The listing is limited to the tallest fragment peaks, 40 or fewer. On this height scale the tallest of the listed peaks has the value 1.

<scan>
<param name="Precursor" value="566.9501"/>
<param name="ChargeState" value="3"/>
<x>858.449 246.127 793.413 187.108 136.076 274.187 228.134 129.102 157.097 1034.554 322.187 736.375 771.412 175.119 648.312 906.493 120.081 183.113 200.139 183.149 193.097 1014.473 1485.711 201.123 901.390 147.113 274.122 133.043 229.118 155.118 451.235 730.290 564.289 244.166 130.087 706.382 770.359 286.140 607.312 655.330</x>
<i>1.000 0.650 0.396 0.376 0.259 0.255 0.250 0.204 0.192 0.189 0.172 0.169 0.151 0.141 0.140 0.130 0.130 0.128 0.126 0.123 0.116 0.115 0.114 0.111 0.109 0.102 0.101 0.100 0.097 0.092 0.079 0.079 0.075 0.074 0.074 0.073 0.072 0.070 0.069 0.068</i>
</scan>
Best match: (carb)-HWSFEVVNEAGRPK (confidence 30%) / other (confidence 70%)
Neutral mass: 1697.828 Da
Peak assignments: [(120.081, "immonium F"), (129.102, "y1-H2O+"), (130.087, "y1-NH3+"), (147.113, "y1+"), (244.166, "y2+"), (730.290, "b5+"), (771.412, "y7+")]

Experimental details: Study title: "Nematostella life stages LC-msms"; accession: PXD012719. Sample organism: Nematostella vectensis. Protein cleavage by trypsin. Data were collected on Q Exactive. Processing: isotope clusters collapsed and converted to charge 1; other peaks left as measured.